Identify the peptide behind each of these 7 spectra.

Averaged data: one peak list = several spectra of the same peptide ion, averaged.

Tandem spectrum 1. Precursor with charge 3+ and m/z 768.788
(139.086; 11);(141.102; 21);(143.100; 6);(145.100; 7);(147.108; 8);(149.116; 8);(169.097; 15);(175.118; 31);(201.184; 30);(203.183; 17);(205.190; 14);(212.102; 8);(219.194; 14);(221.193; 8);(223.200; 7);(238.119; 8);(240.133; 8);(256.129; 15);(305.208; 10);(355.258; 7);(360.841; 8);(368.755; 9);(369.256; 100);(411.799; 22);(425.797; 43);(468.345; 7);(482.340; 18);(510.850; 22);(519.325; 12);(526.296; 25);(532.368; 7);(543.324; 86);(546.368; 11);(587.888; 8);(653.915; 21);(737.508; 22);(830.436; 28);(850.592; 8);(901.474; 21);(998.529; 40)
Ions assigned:
141.102,int PA-28
169.097,int PA
175.118,y1
212.102,int NP
238.119,int PGT-18
240.133,int PAA
256.129,int PGT
305.208,intact tag
369.256,b1^2
425.797,b2^2
482.340,b3^2
510.850,b4^2
526.296,y5-17
543.324,y5
546.368,b5^2
587.888,b6-18^2
653.915,b7^2
737.508,b1
830.436,y8
850.592,b2
901.474,y9
998.529,y10
Candidate: (+304.21)-K(+304.21)IIGATNPAASEPGTIR (very strong, 99%)
Theoretical neutral mass: 2303.3423 Da

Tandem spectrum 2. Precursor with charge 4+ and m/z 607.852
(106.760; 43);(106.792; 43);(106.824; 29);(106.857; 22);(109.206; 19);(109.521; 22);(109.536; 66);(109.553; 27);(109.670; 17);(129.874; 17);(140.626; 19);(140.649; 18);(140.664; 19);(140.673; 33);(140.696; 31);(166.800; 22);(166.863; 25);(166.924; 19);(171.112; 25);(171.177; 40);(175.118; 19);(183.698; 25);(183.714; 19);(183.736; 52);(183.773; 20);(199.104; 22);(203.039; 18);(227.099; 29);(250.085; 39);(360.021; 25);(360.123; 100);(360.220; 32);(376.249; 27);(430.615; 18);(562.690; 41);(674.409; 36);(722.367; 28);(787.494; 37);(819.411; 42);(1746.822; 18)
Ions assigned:
175.118,y1
376.249,b1
674.409,b4
722.367,y7
787.494,b5
819.411,y8
Candidate: (+304.21)-AQLGLPELTLGVIPGFGGTQR (strong, 90%)
Theoretical neutral mass: 2427.3792 Da

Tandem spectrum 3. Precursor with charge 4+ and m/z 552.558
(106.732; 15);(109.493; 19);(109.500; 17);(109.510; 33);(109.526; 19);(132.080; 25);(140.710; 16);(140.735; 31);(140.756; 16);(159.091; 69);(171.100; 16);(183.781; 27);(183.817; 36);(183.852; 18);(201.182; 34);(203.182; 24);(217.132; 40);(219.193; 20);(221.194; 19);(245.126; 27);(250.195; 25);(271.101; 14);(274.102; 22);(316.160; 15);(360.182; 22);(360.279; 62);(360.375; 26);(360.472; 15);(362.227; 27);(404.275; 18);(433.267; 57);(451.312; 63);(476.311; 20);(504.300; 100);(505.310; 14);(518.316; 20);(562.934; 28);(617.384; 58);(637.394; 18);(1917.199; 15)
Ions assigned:
159.091,imm W
274.102,int ASD
316.160,int PFA
362.227,b1
433.267,b2
451.312,y1
476.311,a3
504.300,b3
505.310,b3 iso1
617.384,b4
637.394,y2
Candidate: (+304.21)-GAALASDAFFPFAWK(+304.21) (strong, 90%)
Theoretical neutral mass: 2206.2036 Da

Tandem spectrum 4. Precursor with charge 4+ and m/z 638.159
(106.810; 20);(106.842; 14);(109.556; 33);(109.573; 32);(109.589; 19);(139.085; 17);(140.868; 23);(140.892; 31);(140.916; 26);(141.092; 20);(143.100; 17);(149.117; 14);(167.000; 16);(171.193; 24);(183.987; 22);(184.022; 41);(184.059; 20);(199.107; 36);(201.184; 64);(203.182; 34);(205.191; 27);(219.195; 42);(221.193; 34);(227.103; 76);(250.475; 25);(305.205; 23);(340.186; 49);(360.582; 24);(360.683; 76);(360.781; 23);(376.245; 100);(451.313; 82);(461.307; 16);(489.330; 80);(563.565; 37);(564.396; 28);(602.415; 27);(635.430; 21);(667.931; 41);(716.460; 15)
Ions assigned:
305.205,intact tag
340.186,int PEL
376.245,b1
451.313,y1
489.330,b2
564.396,y2
602.415,b3
635.430,y3
667.931,b7^2
716.460,b4
Candidate: (+304.21)-AILNSVK(+304.21)PELLQALK(+304.21) (very strong, 99%)
Theoretical neutral mass: 2548.6084 Da

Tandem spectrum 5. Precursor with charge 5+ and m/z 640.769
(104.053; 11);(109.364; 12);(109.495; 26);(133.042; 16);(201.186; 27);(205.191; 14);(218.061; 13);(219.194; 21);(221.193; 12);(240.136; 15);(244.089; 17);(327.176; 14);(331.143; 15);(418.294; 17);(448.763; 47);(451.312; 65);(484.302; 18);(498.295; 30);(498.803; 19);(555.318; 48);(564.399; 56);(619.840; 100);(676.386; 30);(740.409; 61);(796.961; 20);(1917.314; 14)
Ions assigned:
104.053,imm M
133.042,imm C(cam)
218.061,int GC(+57.02)
244.089,int NE
331.143,int LGC(+57.02)
418.294,b1
448.763,b6^2
451.312,y1
498.295,b7^2
498.803,b7^2 iso1
555.318,b8^2
564.399,y2
619.840,b9^2
676.386,b10^2
740.409,b11^2
Candidate: (+304.21)-IGHLGNVNELQLLGC(+57.02)LAGVEMILK(+304.21) (strong, 90%)
Theoretical neutral mass: 3198.8082 Da

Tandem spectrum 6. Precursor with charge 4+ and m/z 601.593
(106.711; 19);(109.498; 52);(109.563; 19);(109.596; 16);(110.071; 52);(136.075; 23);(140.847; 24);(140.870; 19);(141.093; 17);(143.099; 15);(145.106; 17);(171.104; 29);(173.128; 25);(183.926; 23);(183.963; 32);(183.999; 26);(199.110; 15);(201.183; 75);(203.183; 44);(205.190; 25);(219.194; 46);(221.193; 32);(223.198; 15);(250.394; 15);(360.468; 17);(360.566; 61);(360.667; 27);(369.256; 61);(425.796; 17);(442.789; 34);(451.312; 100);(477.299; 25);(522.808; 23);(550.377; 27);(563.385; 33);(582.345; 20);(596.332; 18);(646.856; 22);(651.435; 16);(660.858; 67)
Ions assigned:
369.256,b1^2
442.789,b2^2
451.312,y1
522.808,b3^2
550.377,y2
596.332,b4^2
651.435,y3
660.858,b5^2
Candidate: (+304.21)-K(+304.21)FC(+57.02)FEPTSFTVK(+304.21) (very strong, 99%)
Theoretical neutral mass: 2402.3436 Da

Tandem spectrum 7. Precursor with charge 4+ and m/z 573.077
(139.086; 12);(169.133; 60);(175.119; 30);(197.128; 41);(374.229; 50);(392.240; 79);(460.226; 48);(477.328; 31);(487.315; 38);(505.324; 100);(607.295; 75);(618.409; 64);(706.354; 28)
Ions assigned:
169.133,int PV-28
175.119,y1
197.128,int PV
392.240,b1
460.226,y4
477.328,a2
487.315,b2-18
505.324,b2
607.295,y5
618.409,b3
706.354,y6
Candidate: (+304.21)-SLIPVVTNPSTGLVFGNNR (strong, 90%)
Theoretical neutral mass: 2288.2795 Da

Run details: The sample was sourced from Arabidopsis thaliana. Fragment ions were generated by HCD.